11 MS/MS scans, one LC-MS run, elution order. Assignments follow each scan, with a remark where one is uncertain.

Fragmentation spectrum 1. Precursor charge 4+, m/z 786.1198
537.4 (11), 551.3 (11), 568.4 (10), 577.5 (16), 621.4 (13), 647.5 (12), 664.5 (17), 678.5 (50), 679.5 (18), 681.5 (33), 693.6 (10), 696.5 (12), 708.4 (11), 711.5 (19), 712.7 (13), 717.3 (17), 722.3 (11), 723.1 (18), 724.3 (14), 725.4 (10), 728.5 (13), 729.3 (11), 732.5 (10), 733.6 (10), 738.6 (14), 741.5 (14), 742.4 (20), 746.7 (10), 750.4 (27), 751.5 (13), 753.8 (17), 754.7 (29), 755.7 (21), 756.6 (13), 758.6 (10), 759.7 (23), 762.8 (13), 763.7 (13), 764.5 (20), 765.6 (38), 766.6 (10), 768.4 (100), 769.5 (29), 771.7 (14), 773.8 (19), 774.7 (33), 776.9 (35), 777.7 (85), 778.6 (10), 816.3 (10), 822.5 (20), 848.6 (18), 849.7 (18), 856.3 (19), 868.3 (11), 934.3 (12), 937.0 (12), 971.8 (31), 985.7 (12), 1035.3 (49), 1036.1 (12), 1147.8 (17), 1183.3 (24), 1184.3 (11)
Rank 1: TQSEDRVELDSQSPHDEDPQAVTYAPVK
Posterior probability: 65%
Fragment matches:
mz,ion
777.7,y7
678.5,y6
1035.3,b18^2
765.6,b20^3
971.8,y26^3
1183.3,b21^2
848.6,y8
679.5,y6 13C
1147.8,b20^2
577.5,y5
738.6,b13^2
778.6,y7 13C

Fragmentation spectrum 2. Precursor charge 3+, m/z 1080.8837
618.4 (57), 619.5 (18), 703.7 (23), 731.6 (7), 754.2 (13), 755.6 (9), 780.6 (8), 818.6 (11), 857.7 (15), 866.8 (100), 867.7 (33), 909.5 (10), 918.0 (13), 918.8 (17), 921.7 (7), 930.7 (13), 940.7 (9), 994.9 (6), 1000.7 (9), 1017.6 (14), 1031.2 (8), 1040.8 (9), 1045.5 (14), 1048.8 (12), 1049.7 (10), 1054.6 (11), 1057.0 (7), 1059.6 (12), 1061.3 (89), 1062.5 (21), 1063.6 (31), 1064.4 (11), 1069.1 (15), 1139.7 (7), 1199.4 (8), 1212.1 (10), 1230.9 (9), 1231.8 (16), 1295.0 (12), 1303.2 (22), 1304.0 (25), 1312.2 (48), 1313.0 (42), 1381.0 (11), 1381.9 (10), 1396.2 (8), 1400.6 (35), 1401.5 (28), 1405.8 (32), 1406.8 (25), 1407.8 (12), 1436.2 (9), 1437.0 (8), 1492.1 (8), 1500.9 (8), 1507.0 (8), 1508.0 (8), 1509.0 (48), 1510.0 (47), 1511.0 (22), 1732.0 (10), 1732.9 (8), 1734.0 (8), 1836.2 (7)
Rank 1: LQQAPNQPKIYVQPQTPQ[+0.9840]SQM[+15.9949]SLPASSEK
Posterior probability: 50%
Lower-ranked matches: LQQAPNQPKIYVQPQTPQSQ[+0.9840]M[+15.9949]SLPASSEK 30%
Fragment matches for the leading candidate:
mz,ion
866.8,y16^2
618.4,y6
1509.0,b13
1312.2,b23^2
1510.0,b13 13C
1400.6,y25^2
1303.2,b23-H2O^2
619.5,y6 13C
918.0,b16^2
818.6,y8 or y15^2
1381.0,b12
1212.1,b21^2
1381.9,b12 13C
1000.7,y27^3
1436.2,y26^2
1508.0,y14
1396.2,b25^2
780.6,b7
1031.2,b18^2
731.6,y7

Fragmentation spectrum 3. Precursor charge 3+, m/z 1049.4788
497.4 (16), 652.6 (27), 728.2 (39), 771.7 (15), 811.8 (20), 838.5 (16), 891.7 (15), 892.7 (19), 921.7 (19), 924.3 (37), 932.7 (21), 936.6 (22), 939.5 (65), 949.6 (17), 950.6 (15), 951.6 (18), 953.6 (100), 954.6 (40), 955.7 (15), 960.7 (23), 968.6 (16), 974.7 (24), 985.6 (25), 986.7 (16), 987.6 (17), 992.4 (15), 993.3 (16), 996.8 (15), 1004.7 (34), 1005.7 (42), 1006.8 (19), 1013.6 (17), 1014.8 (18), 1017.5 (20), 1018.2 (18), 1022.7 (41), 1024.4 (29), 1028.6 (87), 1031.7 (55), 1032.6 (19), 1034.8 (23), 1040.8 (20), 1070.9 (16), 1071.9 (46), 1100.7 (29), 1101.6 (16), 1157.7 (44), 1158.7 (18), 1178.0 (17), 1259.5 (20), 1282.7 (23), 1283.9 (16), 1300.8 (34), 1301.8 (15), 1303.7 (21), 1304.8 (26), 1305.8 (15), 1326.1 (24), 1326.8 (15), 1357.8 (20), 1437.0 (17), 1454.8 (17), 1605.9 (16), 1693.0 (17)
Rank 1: C[+39.9949]TSPGGSYGHLSIGTM[+15.9949]SPSLGFPAQMNHQK
Posterior probability: 35%
Fragment matches:
mz,ion
953.6,y8
1071.9,y20-H2O^2
1157.7,y10
954.6,y8 13C
728.2,y13^2
924.3,y17^2
1300.8,b13
1100.7,y9
1024.4,y19^2 or b21^2
1282.7,b13-H2O
936.6,y8-NH3
1357.8,y12 or b14
1259.5,y23^2
1158.7,y10 13C
987.6,b10
1178.0,y22^2
1437.0,b28^2
1454.8,y13
1101.6,y9 13C
1605.9,b16
968.6,y28^3
1283.9,b13-H2O 13C
1301.8,b13 13C
771.7,y14^2

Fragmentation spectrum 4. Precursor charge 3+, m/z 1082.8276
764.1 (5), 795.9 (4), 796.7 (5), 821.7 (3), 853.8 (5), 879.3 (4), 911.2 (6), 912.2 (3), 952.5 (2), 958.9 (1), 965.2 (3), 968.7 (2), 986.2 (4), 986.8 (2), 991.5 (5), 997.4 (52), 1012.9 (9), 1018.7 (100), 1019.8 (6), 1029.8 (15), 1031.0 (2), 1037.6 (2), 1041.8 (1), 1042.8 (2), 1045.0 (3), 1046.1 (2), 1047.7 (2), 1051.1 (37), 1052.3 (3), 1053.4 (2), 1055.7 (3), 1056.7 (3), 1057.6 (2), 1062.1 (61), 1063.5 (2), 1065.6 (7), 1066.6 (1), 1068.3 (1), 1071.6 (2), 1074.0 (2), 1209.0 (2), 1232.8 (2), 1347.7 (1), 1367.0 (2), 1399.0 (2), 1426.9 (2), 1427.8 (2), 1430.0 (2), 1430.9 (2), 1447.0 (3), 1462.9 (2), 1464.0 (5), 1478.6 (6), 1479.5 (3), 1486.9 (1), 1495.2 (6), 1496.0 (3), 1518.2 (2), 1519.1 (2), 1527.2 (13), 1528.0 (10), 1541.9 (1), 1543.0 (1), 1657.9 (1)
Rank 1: PPPPGTQGVVYFADDDNTYSRELFEEM[+15.9949]R
Posterior probability: 45%
Fragment matches:
mz,ion
795.9,y12^2

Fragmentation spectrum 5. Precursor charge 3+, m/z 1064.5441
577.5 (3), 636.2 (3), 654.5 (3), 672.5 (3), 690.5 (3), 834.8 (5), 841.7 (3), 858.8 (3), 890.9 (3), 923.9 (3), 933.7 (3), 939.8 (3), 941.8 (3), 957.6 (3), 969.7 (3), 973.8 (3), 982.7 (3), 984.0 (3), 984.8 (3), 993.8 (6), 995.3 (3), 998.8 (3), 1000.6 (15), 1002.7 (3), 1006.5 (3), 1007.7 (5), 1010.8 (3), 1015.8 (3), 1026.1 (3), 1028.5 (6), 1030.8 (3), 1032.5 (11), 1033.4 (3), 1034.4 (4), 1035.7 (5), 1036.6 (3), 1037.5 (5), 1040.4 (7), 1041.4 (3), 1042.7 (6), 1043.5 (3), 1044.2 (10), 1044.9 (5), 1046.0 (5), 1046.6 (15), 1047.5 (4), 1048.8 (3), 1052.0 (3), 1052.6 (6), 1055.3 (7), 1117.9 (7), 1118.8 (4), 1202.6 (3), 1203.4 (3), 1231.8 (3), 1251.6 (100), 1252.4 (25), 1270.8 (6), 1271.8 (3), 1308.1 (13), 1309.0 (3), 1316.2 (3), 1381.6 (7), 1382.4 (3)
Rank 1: AVASTFIPGLNPQ[+0.9840]NPHYIPGYTGHC[+57.0215]PLLR
Posterior probability: 15%
Lower-ranked matches: AVASTFIPGLN[+0.9840]PQNPHYIPGYTGHC[+57.0215]PLLR 15%; AVASTFIPGLNPQN[+0.9840]PHYIPGYTGHC[+57.0215]PLLR 10%
Fragment matches for the leading candidate:
mz,ion
1251.6,y22^2
1308.1,y23^2
957.6,b10
690.5,b7

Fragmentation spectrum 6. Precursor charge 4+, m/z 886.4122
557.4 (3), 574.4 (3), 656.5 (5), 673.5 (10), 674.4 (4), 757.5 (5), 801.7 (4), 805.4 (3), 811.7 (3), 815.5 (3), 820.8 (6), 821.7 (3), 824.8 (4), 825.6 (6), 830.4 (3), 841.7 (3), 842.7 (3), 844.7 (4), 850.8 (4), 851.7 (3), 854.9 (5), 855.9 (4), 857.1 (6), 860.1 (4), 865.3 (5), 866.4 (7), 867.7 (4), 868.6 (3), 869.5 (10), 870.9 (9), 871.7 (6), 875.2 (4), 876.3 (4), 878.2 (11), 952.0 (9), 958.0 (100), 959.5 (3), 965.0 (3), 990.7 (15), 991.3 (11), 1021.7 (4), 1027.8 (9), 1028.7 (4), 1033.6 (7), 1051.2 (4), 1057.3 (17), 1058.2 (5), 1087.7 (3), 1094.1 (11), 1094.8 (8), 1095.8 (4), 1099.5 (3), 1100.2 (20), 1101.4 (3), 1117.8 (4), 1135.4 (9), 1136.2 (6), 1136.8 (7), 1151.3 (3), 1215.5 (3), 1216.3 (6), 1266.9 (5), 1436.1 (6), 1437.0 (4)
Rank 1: M[+15.9949]VQAQVPNQTC[+57.0215]PN[+0.9840]TVWKIDDLMDWHQENK
Posterior probability: 20%
Lower-ranked matches: M[+15.9949]VQAQVPNQTC[+57.0215]PNTVWKIDDLMDWHQENK via the M+1 peak 15%; M[+15.9949]VQAQVPNQTC[+57.0215]PNTVWKIDDLMDWHQ[+0.9840]ENK 10%; M[+15.9949]VQAQVPNQTC[+57.0215]PNTVWKIDDLMDWHQEN[+0.9840]K 10%
Fragment matches for the leading candidate:
mz,ion
1057.3,b18^2
990.7,y24^3
991.3,b17-H2O^2
673.5,b6
1135.4,y18^2
1094.8,b27^3
866.4,b8-H2O
674.4,b6 13C
1215.5,y19^2
574.4,b5

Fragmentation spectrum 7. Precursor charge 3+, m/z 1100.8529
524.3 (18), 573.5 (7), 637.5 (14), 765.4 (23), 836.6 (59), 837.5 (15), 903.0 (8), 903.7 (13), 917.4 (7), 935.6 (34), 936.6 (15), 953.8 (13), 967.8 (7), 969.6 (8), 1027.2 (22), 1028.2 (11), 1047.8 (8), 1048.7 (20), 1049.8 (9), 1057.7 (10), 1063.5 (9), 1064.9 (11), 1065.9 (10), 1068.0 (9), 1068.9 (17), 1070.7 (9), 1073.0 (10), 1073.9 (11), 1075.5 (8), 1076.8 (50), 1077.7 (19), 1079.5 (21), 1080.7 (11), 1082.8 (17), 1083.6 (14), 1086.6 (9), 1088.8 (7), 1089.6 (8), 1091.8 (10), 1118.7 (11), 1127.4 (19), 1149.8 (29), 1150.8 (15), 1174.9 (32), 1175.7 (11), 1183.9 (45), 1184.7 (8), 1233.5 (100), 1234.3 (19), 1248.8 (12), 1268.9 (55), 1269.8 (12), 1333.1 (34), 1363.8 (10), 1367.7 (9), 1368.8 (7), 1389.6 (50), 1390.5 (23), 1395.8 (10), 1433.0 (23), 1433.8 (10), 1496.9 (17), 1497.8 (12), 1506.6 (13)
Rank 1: HLYFLHYEYEPAADSTDVTLVAQLSM[+15.9949]DR
Posterior probability: 90%
Mods: oxidation on M26
Precursor mass error: -2.3 ppm
Explained intensity: 65%
Cleavages seen: 12 of 27
Fragment matches:
mz,ion
1233.5,b21^2
836.6,y7
1268.9,b22^2
1389.6,b24^2
1076.8,b18^2
1183.9,b20^2
935.6,y8
1333.1,b23^2
1174.9,b20-H2O^2
1149.8,y10
765.4,y6
1433.0,b25^2
1027.2,b17^2
1048.7,y9
1127.4,b19^2
524.3,y4
936.6,y8 13C
837.5,y7 13C
1150.8,y10 13C
637.5,y5
1506.6,b26^2
953.8,y18^2
1248.8,y11
1363.8,y12
1395.8,b10
1049.8,y9 13C
1367.7,a10
969.6,b16^2

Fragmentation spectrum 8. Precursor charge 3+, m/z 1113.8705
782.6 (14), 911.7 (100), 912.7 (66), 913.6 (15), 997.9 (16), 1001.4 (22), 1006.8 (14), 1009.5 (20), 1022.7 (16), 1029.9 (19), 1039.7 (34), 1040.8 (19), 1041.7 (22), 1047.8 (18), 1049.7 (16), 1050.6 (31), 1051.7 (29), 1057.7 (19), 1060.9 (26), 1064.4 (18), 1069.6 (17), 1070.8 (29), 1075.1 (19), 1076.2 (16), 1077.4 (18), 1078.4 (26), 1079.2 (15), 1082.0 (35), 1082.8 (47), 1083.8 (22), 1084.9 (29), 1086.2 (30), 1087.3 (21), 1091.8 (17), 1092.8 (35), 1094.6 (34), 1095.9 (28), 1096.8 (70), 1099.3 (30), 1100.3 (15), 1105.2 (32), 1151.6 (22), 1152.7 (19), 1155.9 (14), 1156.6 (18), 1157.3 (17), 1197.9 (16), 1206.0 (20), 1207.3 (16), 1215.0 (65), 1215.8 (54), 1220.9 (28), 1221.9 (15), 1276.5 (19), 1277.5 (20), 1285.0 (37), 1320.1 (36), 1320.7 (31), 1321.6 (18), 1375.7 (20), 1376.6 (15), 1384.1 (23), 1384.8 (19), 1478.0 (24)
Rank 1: LSWWQAQESC[+57.0215]EQQ[+0.9840]FGHLALQPPDGVLASR
Posterior probability: 35%
Lower-ranked matches: LSWWQAQESC[+57.0215]EQ[+0.9840]QFGHLALQPPDGVLASR 35%; LSWWQAQ[+0.9840]ESC[+57.0215]EQQFGHLALQPPDGVLASR 15%
Fragment matches for the leading candidate:
mz,ion
911.7,y9
912.7,y9 13C
1215.0,b20^2
1285.0,y23^2
1320.1,y24^2
1039.7,y10
1094.6,b18^2
1220.9,y22^2
1384.1,y25^2
1276.5,b10
1040.8,y10 13C

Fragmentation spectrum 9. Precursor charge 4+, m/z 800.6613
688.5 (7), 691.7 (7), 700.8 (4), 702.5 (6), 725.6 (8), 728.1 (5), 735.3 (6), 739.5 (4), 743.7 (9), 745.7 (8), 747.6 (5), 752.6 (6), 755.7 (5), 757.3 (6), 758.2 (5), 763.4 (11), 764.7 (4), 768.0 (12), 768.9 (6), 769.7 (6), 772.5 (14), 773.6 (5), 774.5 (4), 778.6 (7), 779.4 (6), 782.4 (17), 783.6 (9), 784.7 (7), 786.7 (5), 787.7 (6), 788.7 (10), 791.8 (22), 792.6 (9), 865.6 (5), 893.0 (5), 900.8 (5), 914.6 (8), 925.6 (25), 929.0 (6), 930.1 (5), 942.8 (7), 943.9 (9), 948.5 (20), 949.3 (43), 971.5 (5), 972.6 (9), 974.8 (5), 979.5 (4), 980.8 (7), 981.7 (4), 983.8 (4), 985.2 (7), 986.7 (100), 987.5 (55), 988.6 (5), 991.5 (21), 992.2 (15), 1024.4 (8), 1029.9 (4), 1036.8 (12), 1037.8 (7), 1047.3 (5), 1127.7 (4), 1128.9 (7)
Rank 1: not identified

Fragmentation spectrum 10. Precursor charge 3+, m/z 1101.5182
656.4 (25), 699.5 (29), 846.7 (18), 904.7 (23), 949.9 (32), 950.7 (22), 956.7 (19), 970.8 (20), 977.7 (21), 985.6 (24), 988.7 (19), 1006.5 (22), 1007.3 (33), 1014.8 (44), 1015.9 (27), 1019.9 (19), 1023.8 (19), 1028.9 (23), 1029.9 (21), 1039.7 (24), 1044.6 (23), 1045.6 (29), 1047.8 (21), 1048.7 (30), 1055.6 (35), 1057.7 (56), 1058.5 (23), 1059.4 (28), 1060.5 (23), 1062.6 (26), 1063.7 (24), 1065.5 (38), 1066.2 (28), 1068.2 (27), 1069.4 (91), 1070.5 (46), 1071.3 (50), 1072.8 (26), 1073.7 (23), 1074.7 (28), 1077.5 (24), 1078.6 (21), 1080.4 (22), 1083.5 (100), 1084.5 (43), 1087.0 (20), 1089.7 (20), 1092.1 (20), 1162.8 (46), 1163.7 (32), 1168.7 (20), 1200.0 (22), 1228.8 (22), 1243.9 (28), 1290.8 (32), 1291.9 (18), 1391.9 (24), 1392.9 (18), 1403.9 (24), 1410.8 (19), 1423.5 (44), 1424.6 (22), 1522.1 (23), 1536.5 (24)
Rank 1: RFGADVTC[+57.0215]GEM[+15.9949]AVC[+57.0215]TNLLQGQMSEWALLK via the M+1 peak
Posterior probability: 25%
Lower-ranked matches: RFGADVTC[+57.0215]GEM[+15.9949]AVC[+57.0215]TNLLQ[+0.9840]GQMSEWALLK 20%; RFGADVTC[+57.0215]GEM[+15.9949]AVC[+57.0215]TNLLQGQ[+0.9840]MSEWALLK 15%; RFGADVTC[+57.0215]GEM[+15.9949]AVC[+57.0215]TN[+0.9840]LLQGQMSEWALLK 15%
Fragment matches for the leading candidate:
mz,ion
1162.8,y10
1290.8,y11
949.9,b17^2
1163.7,y10 13C
656.4,b12^2
1403.9,y12
1522.1,b27^2
1228.8,b22^2
1006.5,b18^2
977.7,y8
1410.8,b13
1291.9,y11 13C

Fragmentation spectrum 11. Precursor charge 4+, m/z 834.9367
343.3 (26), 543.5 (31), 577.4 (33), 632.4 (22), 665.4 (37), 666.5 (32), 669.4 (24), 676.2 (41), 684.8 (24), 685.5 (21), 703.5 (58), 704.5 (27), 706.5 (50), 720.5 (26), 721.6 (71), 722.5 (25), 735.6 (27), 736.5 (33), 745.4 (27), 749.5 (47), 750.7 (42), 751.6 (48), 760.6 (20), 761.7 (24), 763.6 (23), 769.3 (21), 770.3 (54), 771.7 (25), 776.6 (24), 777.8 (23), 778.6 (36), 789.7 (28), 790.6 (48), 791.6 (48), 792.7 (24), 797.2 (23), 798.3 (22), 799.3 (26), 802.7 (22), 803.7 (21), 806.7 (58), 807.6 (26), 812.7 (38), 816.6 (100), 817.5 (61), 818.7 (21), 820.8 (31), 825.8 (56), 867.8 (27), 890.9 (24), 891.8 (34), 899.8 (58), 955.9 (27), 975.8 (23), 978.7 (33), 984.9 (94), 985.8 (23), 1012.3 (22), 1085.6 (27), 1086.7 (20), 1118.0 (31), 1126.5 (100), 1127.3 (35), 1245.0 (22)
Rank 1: NDHLPTIFM[+15.9949]PSVGLGTVIQHIEALANFTQR via the M+1 peak
Posterior probability: 85%
Mods: oxidation on M9
Explained intensity: 26%
Cleavages seen: 7 of 29
Fragment matches:
mz,ion
1126.5,y21^2
984.9,y18^2
899.8,y16^2
770.3,b14^2
665.4,y5
736.5,y6
577.4,b5
543.5,b9^2
820.8,y14^2
789.7,b15-H2O^2
1085.6,b9
867.8,b24^3
975.8,y18-H2O^2
1086.7,b9 13C

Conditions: The fragmentation method was CID, and the measurements were made on Orbitrap Fusion ETD. Expect fragment mass errors of up to 0.5 m/z. Sample: chemically synthesised peptides.